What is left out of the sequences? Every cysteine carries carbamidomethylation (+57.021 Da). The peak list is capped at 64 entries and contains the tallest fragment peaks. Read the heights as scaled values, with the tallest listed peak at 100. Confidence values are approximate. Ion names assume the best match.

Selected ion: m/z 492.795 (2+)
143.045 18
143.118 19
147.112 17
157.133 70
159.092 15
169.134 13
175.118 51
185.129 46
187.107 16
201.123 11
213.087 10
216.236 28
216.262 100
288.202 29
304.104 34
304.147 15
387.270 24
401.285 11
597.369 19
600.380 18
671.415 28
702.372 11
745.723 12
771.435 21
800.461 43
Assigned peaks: {"175.118": "y1 +R", "288.202": "y2 +I", "401.285": "y3 +L", "600.380": "y5 +AQ", "671.415": "y6 +A", "800.461": "y7 +E", "185.129": "b2 +AL", "157.133": "a2"}
Potential peptides:
* ALEAAQLIR, probability 99%
Intensity explained: 44%; Bonds covered: 6 of 8; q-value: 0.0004; Source protein: Pseudouridine 5'-phosphatase (PUDP, A0AAA9TKF0); Neutral mass: 983.575 Da; Order not fixed by the main ion series: A1-L2, A5-Q6

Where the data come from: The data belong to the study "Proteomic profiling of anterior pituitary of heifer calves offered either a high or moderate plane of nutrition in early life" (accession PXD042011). Source organism: Bos taurus. The sample: material: anterior pituitary; time: 21 weeks of age. The peptides come from proteins digested with trypsin. The instrument was Q Exactive HF, and the fragmentation method was HCD.